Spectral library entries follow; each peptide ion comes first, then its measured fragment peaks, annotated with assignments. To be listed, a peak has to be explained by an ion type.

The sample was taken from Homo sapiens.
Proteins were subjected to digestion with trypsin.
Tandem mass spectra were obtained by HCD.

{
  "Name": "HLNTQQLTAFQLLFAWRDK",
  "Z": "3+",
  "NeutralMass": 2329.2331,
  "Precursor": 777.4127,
  "mass": [110.071, 120.080, 129.101, 159.091, 223.154, 251.149, 276.132, 361.680, 459.741, 468.746, 495.259, 594.296, 604.317, 675.353, 698.369, 722.353, 822.421, 835.437, 918.475, 935.504, 989.511, 1007.521, 1048.588, 1154.589, 1159.624, 1176.646, 1282.649, 1323.715, 1394.751, 1395.745, 1495.798],
  "int": [455, 1000, 181, 171, 275, 307, 216, 144, 338, 198, 333, 174, 176, 369, 98, 359, 803, 213, 172, 651, 137, 389, 446, 181, 82, 265, 151, 172, 118, 131, 128],
  "label": ["imm. H", "imm. F", "y1-H2O", "imm. W", "a2", "b2", "internal FQ", "b6++", "b8-H2O++", "b8++", "b9-H2O++", "b5", "y4", "y5", "b12++", "b6", "y6", "b7", "b8-H2O", "y7", "b9-H2O", "b9", "y8", "b10", "y9-NH3", "y9", "b11", "y10", "y11", "y11 isotope", "y12"]
}
ID confidence: 99%

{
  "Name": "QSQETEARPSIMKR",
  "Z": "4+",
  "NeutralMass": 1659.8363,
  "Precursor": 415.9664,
  "mass": [175.119, 199.071, 216.098, 217.631, 303.214, 320.192, 326.145, 396.889, 434.257, 479.785, 535.300, 544.306, 594.829, 634.370, 650.347, 659.351, 714.866, 731.424],
  "int": [518, 175, 134, 97, 241, 204, 137, 155, 371, 1000, 282, 870, 575, 57, 121, 317, 166, 223],
  "label": ["y1", "b2-NH3", "b2", "y3++", "y2", "y8+++", "b3-H2O", "y10+++", "y3", "y8++", "y9-H2O++", "y9++", "y10++", "y5", "y11-H2O++", "y11++", "y12-NH3++", "y6"]
}
ID confidence: 99%